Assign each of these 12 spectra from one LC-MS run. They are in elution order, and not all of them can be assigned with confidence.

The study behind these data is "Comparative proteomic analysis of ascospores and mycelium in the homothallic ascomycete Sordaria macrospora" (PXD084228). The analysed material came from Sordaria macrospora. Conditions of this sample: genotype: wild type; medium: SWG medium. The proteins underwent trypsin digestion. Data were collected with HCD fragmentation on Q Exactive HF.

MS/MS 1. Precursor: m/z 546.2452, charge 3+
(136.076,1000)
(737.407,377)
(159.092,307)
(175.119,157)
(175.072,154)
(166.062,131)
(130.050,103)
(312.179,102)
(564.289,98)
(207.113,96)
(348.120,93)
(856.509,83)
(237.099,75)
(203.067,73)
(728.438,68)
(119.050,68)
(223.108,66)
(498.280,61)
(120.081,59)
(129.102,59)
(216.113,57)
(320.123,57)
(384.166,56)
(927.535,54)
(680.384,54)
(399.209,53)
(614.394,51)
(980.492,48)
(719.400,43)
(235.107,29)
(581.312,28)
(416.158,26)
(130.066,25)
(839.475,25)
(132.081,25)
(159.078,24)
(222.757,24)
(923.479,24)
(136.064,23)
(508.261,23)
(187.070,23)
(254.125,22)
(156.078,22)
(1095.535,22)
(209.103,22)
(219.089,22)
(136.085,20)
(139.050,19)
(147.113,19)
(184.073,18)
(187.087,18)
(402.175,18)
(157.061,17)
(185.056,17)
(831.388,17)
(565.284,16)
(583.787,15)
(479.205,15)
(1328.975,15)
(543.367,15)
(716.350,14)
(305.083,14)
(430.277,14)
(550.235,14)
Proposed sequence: unidentified

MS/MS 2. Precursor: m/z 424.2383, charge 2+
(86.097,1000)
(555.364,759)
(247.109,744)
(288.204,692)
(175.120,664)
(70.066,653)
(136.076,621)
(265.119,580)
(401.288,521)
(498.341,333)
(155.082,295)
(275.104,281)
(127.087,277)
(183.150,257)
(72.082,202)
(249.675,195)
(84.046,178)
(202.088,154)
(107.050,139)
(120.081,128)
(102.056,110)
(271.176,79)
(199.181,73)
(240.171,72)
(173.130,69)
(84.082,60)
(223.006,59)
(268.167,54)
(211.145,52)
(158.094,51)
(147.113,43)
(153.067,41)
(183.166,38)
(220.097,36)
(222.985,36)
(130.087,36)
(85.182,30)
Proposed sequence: EYGPIIR
Assignment confidence: good
Monoisotopic mass: 846.4600 Da; Error: +2.5 ppm; Protein match: Cytochrome P450 (SMACR_05258, A0A8S8ZUG8); Taxon: Sordaria macrospora
Peak labels: 175.120 -> y1; 288.204 -> y2; 401.288 -> y3; 498.341 -> y4; 249.675 -> y4^2; 555.364 -> y5; 158.094 -> y1-NH3; 271.176 -> y2-NH3; 275.104 -> b2-H2O; 102.056 -> a1; 265.119 -> a2; 127.087 -> GP-CO internal; 155.082 -> GP internal; 183.150 -> PI-CO internal; 211.145 -> PI internal; 268.167 -> GPI internal; 70.066 -> immonium P; 84.046 -> immonium E-H2O; 86.097 -> immonium L/I; 136.076 -> immonium Y

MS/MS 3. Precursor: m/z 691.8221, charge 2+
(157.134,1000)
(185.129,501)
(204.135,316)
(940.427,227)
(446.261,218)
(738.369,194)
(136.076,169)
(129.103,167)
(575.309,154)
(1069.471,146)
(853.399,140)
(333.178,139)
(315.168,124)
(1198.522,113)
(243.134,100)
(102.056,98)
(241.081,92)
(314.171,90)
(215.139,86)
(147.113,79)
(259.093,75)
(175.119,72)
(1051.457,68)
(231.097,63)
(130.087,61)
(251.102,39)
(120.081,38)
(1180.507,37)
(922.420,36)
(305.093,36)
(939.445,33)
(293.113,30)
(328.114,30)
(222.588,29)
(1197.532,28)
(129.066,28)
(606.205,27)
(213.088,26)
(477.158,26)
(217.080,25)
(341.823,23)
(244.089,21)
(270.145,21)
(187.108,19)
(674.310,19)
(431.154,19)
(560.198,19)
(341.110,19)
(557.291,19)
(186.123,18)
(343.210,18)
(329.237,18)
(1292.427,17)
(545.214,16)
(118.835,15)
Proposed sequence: unassigned

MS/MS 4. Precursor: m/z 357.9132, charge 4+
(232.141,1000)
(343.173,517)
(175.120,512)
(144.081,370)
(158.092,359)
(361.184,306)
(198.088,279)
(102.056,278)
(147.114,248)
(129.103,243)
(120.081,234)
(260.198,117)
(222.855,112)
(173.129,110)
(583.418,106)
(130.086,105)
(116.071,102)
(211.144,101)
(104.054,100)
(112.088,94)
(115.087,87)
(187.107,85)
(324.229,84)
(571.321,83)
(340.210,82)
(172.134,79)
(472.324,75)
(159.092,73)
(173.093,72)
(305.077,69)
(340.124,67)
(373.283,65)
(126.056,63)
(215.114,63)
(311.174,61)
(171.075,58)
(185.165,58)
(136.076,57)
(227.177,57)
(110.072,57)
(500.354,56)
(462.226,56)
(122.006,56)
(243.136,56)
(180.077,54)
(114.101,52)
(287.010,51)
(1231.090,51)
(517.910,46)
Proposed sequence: not identified

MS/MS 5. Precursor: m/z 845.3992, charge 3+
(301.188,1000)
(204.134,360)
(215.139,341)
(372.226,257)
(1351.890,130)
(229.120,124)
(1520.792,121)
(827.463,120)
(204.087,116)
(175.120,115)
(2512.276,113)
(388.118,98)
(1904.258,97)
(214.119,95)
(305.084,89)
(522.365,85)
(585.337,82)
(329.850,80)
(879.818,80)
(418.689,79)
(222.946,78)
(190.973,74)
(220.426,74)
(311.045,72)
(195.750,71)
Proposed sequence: not identified

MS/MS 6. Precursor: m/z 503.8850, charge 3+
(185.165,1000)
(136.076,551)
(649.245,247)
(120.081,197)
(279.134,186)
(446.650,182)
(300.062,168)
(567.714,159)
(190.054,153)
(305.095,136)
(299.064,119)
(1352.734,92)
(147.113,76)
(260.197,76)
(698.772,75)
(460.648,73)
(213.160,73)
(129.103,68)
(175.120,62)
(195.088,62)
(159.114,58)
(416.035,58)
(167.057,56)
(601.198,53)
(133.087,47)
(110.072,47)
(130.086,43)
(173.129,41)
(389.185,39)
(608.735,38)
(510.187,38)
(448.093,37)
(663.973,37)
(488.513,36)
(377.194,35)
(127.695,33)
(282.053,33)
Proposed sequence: no confident match

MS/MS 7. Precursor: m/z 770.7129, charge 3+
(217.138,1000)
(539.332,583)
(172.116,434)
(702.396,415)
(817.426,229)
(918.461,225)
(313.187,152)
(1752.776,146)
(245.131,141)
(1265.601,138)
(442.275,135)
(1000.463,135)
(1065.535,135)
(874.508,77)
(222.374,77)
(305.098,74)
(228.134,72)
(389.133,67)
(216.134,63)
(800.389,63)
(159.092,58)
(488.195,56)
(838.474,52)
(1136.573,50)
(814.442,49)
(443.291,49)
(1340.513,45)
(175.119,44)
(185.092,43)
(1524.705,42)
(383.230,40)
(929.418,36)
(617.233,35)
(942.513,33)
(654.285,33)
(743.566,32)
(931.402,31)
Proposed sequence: no peptide assigned

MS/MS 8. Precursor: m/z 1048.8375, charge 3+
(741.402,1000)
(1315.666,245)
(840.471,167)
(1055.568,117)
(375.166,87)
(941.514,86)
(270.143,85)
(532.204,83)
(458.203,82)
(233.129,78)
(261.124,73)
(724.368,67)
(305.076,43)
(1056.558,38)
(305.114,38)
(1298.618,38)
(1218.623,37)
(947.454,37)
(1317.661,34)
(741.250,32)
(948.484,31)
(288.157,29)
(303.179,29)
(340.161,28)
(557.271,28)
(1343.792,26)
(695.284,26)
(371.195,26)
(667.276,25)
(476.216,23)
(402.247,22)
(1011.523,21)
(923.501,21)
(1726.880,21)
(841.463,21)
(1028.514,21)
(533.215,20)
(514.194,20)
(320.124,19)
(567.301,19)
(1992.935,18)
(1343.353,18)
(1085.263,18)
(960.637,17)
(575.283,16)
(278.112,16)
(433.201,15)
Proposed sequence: unassigned

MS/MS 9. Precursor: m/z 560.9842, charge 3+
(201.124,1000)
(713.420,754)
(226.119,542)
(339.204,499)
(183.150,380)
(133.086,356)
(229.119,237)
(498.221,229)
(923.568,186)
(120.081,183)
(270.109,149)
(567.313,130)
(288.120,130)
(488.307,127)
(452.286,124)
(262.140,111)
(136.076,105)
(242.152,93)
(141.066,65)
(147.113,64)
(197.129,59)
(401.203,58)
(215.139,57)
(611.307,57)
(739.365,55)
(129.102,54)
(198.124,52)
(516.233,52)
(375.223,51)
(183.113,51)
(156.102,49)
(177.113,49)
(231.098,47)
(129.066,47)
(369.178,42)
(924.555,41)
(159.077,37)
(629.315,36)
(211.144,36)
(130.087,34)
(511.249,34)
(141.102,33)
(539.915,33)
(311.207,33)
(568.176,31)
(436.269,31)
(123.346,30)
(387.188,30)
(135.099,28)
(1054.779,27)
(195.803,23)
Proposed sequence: unidentified

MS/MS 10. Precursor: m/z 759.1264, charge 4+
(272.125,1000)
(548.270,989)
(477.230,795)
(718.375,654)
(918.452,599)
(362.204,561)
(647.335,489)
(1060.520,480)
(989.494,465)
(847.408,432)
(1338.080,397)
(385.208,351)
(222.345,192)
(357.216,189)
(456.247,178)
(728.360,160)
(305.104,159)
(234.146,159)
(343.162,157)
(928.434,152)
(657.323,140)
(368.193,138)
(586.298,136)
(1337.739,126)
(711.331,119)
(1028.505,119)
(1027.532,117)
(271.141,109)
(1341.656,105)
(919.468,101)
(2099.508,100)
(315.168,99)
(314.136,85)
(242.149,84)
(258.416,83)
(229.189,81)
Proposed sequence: none found

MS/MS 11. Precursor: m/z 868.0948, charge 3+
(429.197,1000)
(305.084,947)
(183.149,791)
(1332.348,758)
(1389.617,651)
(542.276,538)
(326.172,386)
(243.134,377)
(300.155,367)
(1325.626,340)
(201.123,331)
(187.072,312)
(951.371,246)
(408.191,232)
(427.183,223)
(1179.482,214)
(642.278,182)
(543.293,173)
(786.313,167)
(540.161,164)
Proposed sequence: no peptide assigned

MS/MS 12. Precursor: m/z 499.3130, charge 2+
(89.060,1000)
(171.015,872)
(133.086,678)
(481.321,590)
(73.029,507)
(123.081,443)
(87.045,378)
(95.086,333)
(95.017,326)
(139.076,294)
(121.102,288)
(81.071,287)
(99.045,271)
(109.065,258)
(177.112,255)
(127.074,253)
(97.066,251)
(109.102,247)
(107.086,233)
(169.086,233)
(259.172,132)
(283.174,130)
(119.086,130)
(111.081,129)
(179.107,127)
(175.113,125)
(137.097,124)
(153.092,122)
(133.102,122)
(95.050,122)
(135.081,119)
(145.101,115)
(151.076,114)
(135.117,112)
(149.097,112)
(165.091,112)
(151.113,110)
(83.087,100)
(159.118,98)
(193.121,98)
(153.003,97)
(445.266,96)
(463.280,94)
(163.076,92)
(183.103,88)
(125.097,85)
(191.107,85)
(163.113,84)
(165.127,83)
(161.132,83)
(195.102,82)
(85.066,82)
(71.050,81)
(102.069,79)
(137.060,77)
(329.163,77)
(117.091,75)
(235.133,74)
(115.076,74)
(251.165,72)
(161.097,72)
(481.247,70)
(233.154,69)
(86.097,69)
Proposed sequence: unknown